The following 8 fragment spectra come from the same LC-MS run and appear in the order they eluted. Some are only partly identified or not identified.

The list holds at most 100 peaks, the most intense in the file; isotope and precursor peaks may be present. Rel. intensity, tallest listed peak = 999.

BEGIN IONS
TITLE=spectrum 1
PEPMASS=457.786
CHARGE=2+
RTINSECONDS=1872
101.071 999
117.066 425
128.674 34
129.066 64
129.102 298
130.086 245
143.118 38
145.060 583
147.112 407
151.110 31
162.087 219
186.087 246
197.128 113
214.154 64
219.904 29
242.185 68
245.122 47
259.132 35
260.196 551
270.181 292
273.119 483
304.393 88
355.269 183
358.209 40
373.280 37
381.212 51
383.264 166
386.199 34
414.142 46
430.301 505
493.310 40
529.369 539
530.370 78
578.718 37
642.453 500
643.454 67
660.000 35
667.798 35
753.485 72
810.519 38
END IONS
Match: SGQIVGILK - 50%; alternatively SGQIVGLLK - 50%
The I/L forms fit the peaks equally well.
Marked peaks (top candidate):
101.07: immonium Q
117.07: a2
129.10: y1-H2O
130.09: y1-NH3
145.06: b2
147.11: y1
186.09: internal GQ
242.19: y2-H2O
245.12: a3
260.20: y2
270.18: internal IVG
273.12: b3
355.27: y3-H2O
358.21: a4
373.28: y3
383.26: internal IVGI
386.20: b4
430.30: y4
529.37: y5
530.37: y5+i
642.45: y6
643.45: y6+i
753.49: y7-NH3

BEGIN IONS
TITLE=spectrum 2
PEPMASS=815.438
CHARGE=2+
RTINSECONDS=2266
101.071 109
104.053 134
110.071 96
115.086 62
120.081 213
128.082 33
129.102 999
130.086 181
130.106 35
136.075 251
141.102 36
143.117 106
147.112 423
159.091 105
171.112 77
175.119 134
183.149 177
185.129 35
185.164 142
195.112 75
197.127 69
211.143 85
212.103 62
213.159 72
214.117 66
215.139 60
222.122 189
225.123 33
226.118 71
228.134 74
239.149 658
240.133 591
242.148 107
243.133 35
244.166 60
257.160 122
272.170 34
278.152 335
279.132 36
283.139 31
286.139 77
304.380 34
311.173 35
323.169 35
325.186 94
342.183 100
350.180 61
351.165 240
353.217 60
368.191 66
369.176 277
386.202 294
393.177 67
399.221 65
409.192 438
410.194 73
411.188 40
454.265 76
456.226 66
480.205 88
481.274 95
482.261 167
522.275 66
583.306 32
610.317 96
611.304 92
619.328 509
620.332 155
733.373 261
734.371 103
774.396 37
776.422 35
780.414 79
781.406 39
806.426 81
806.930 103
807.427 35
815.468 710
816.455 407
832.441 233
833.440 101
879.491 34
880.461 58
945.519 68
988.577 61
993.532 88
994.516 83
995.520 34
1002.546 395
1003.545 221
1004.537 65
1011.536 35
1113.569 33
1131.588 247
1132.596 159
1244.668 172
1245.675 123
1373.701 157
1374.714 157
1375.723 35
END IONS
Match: QKELEGIVNPIMMK - 99%
Share of listed intensity explained: 72%
Marked peaks:
101.07: a1
104.05: immonium M
129.10: y1-H2O
130.09: y1-NH3
130.11: y1-H2O+i
143.12: internal GI-CO
147.11: y1
171.11: internal GI
183.15: internal PI-CO
185.16: internal IV-CO
211.14: internal PI
212.10: internal NP
213.16: internal IV
214.12: internal VN
215.14: internal EL-CO
225.12: internal EL-H2O
239.15: b2-H2O
240.13: b2-NH3
243.13: internal EL
257.16: b2
278.15: y2
311.17: internal VNP
325.19: internal NPI
342.18: internal PIM
368.19: b3-H2O
369.18: b3-NH3
386.20: b3
399.22: internal EGIV
409.19: y3
410.19: y3+i
456.23: internal NPIM
481.27: b4-H2O
482.26: b4-NH3
522.28: y4
610.32: b5-H2O
611.30: b5-NH3
619.33: y5
620.33: y5+i
733.37: y6
734.37: y6+i
780.41: b7-H2O
781.41: b7-NH3
806.43: p-H2O(2+)
806.93: p-NH3(2+)
807.43: p-NH3(2+)+i
832.44: y7
833.44: y7+i
879.49: b8-H2O
945.52: y8
993.53: b9-H2O
994.52: b9-NH3
995.52: b9-NH3+i
1002.55: y9
1003.55: y9+i
1011.54: b9
1113.57: y10-H2O
1131.59: y10
1132.60: y10+i
1244.67: y11
1245.68: y11+i
1373.70: y12
1374.71: y12+i
1375.72: y12+2i

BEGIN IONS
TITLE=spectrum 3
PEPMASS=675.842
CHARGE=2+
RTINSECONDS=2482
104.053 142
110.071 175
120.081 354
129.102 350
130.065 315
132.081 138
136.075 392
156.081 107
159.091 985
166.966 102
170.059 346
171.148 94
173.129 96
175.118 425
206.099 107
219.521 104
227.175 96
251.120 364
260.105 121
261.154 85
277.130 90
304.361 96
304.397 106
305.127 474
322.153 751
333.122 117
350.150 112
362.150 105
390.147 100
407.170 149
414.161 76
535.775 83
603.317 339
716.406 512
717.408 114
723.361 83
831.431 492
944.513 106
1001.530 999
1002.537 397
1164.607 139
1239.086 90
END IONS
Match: WYGLDLTNGGVR - 99%
Share of listed intensity explained: 57%
Marked peaks:
136.08: immonium Y
159.09: immonium W
175.12: y1
322.15: a2
350.15: b2
407.17: b3
603.32: y6
716.41: y7
717.41: y7+i
831.43: y8
944.51: y9
1001.53: y10
1002.54: y10+i
1164.61: y11

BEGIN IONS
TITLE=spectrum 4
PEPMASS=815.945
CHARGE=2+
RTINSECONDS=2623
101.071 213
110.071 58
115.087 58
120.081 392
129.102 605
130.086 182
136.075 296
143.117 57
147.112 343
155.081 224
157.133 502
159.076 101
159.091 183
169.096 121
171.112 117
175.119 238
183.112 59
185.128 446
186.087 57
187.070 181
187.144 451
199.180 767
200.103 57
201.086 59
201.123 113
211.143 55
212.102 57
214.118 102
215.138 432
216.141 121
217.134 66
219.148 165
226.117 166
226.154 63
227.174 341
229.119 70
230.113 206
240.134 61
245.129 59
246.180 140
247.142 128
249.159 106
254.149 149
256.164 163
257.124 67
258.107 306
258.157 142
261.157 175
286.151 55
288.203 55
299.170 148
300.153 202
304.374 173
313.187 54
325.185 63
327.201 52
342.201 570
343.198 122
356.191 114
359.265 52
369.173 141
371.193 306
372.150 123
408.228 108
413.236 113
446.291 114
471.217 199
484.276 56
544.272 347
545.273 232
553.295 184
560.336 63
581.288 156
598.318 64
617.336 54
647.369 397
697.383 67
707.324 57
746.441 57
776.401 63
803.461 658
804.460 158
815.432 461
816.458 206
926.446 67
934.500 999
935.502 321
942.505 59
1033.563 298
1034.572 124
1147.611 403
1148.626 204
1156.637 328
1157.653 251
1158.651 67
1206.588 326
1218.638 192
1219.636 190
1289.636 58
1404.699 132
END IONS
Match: LLDAANVMGVSNSLVK - 99%
Share of listed intensity explained: 45%
Marked peaks:
129.10: y1-H2O
130.09: y1-NH3
147.11: y1
199.18: a2
227.17: b2
246.18: y2
257.12: internal AAN
258.11: internal DAA
300.15: internal LDA
342.20: b3
356.19: internal AANV
359.27: y3
371.19: internal LDAA
372.15: internal DAAN
413.24: b4
446.29: y4
484.28: b5
560.34: y5
581.29: b6-NH3
598.32: b6
647.37: y6
697.38: b7
746.44: y7
803.46: y8
804.46: y8+i
934.50: y9
935.50: y9+i
1033.56: y10
1034.57: y10+i
1147.61: y11
1218.64: y12
1219.64: y12+i
1404.70: y14

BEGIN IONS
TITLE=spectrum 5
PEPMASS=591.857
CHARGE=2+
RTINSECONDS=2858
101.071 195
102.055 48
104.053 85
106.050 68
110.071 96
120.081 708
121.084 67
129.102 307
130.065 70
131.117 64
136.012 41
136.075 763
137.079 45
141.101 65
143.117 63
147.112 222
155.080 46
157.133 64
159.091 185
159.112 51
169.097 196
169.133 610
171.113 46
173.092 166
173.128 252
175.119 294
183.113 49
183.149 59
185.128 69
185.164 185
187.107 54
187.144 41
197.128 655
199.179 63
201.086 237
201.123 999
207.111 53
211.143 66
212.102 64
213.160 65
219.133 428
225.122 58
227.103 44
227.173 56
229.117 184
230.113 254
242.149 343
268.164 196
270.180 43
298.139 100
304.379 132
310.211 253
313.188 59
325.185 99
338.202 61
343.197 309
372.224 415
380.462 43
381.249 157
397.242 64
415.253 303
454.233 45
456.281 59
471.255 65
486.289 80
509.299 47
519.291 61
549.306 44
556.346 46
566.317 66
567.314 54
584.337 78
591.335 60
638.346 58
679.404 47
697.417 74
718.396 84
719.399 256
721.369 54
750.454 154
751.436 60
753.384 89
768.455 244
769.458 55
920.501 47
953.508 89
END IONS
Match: LQTQLLAPVLS - 98%
Share of listed intensity explained: 34%
Marked peaks:
101.07: immonium Q
106.05: y1
201.12: y2-H2O
219.13: y2
225.12: b2-NH3
242.15: b2
268.16: internal APV
310.21: internal PVL
325.19: b3-H2O
343.20: b3
381.25: internal LAPV
397.24: y4-H2O
415.25: y4
456.28: internal TQLL
471.26: b4
486.29: y5
556.35: a5
584.34: b5
679.40: b6-H2O
697.42: b6
750.45: b7-H2O
751.44: b7-NH3
768.46: b7
769.46: b7+i

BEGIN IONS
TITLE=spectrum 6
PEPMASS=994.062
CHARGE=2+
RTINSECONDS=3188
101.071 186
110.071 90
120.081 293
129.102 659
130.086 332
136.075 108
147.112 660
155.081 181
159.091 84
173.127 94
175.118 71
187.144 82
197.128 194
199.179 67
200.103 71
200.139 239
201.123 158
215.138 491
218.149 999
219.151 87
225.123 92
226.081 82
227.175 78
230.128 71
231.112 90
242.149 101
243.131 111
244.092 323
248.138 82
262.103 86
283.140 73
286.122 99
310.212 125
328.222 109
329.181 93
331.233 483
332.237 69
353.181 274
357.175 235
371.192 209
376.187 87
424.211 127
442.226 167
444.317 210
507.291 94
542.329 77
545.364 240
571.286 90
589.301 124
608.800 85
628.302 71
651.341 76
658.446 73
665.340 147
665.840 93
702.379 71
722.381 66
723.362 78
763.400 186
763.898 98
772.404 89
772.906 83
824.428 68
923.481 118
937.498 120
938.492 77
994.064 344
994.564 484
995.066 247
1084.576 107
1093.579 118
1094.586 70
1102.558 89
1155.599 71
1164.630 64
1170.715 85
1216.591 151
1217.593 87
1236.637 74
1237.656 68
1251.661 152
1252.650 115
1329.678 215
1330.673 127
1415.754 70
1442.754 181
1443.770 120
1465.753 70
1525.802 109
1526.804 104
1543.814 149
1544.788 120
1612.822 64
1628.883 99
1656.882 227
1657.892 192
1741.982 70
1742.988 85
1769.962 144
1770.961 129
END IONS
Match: EIQAFLDRENLLTLIAK - 99%
Share of listed intensity explained: 77%
Marked peaks:
101.07: immonium Q
120.08: immonium F
129.10: y1-H2O
130.09: y1-NH3
147.11: y1
199.18: internal LL-CO
200.10: internal QA
200.14: y2-H2O
201.12: y2-NH3
215.14: a2
218.15: y2
219.15: y2+i
225.12: b2-H2O
226.08: internal EN-H2O
227.18: internal LL
242.15: internal IQ
243.13: b2
244.09: internal EN
310.21: internal LLT-H2O
328.22: internal LLT
331.23: y3
332.24: y3+i
353.18: b3-H2O
357.18: internal ENL
371.19: b3
376.19: internal FLD
424.21: b4-H2O
442.23: b4
444.32: y4
545.36: y5
571.29: b5-H2O
589.30: b5
608.80: b10(2+)
658.45: y6
665.34: b11(2+)
665.84: b11(2+)+i
702.38: b6
763.40: b13-H2O(2+)
763.90: b13-H2O(2+)+i
772.40: b13(2+)
772.91: b13(2+)+i
994.06: p(2+)
994.56: p(2+)+i
995.07: p(2+)+2i
1102.56: b9
1170.72: y10
1216.59: b10
1217.59: b10+i
1329.68: b11
1330.67: b11+i
1442.75: b12
1443.77: b12+i
1525.80: b13-H2O
1526.80: b13-H2O+i
1543.81: b13
1656.88: b14
1657.89: b14+i
1741.98: a15
1742.99: a15+i
1769.96: b15
1770.96: b15+i

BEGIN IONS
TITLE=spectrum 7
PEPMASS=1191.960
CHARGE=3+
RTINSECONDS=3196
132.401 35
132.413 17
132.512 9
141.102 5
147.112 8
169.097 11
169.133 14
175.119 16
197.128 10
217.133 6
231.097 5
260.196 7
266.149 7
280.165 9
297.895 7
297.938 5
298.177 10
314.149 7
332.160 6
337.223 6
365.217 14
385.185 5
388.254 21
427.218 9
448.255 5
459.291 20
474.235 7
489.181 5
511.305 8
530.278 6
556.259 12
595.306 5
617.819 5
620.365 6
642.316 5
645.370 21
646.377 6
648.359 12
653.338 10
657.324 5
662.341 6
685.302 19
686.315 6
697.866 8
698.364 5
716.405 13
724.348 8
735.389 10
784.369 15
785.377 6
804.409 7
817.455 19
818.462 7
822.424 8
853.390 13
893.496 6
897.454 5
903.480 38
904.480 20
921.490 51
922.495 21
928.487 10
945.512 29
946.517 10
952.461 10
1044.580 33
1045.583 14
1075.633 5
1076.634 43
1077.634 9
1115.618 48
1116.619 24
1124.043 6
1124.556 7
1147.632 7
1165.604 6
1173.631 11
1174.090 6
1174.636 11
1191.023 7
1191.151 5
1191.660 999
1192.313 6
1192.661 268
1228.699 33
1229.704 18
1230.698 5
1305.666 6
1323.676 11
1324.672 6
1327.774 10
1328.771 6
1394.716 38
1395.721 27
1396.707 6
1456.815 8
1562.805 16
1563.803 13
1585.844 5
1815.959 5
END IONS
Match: IFLHHSSVPFSAAPAPVTEEEVIAVQTAWAGAIK - 99%
Share of listed intensity explained: 36%
Marked peaks:
141.10: internal AP-CO
147.11: y1
169.10: internal AP
169.13: internal VP-CO
197.13: internal VP
231.10: internal TE
260.20: y2
266.15: internal PAP
280.17: internal PVT-H2O
298.18: internal PVT
314.15: internal PFS-H2O
332.16: internal PFS
365.22: internal PAPV
388.25: y4
427.22: internal PVTE
459.29: y5
474.24: internal PFSAA
489.18: internal TEEE
511.31: b4
556.26: internal PVTEE
595.31: internal PAPVTE
617.82: b11-H2O(2+)
620.37: a5
645.37: y6
646.38: y6+i
648.36: b5
653.34: b12-H2O(2+)
662.34: b12(2+)
685.30: internal PVTEEE
697.87: b13(2+)
698.36: b13(2+)+i
716.41: y7
735.39: b6
804.41: b7-H2O
817.46: y8
818.46: y8+i
822.42: b7
893.50: a8
903.48: b8-H2O
904.48: b8-H2O+i
921.49: b8
922.50: b8+i
928.49: y9-NH3
945.51: y9
946.52: y9+i
1044.58: y10
1045.58: y10+i
1115.62: y11
1116.62: y11+i
1124.04: b21(2+)
1165.60: b10
1228.70: y12
1229.70: y12+i
1230.70: y12+2i
1305.67: b12-H2O
1323.68: b12
1324.67: b12+i
1327.77: y13
1328.77: y13+i
1394.72: b13
1395.72: b13+i
1456.82: y14
1562.81: b15
1563.80: b15+i
1585.84: y15
1815.96: y17

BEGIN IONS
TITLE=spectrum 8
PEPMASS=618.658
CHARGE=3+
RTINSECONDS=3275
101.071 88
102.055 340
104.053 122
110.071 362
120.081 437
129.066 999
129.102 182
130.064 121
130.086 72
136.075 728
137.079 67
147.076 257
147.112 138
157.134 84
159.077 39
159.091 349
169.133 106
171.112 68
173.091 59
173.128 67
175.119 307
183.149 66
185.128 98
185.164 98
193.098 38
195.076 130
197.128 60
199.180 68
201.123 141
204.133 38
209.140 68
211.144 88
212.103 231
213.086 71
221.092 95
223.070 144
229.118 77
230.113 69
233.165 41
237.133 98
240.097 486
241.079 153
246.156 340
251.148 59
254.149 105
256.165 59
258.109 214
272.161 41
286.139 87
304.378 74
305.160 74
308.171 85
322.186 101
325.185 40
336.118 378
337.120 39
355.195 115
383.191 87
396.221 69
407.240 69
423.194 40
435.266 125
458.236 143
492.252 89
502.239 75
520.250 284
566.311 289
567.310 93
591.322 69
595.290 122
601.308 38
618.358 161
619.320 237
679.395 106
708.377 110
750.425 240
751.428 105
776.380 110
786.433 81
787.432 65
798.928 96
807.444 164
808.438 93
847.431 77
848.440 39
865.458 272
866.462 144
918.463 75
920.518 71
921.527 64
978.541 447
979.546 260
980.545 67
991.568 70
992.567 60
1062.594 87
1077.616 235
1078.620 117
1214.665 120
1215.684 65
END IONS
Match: EQPDGLHVIDAIMIFR - 99%
Share of listed intensity explained: 43%
Marked peaks:
101.07: immonium Q
102.06: a1
104.05: immonium M
110.07: immonium H
120.08: immonium F
175.12: y1
230.11: a2
240.10: b2-H2O
241.08: b2-NH3
258.11: b2
286.14: internal DGL
305.16: y2-NH3
308.17: internal GLH
322.19: y2
383.19: internal PDGL
407.24: internal GLHV
435.27: y3
520.25: internal PDGLH
566.31: y4
567.31: y4+i
619.32: internal PDGLHV
679.40: y5
750.43: y6
751.43: y6+i
798.93: y14(2+)
865.46: y7
866.46: y7+i
978.54: y8
979.55: y8+i
980.55: y8+2i
1077.62: y9
1078.62: y9+i
1214.67: y10

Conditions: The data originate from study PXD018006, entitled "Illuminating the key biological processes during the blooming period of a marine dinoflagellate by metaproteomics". Sample species: Prorocentrum donghaiense. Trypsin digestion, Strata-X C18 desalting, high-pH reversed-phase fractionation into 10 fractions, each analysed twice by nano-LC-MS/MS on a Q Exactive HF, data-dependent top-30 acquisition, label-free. Recorded for this sample: material: cells (field phytoplankton); setting: coastal sea, dinoflagellate bloom area; extract: tryptic peptides, high-pH reversed-phase fraction. Protease: trypsin. The peptide ions were fragmented by HCD; the mass spectrometer was Q Exactive HF.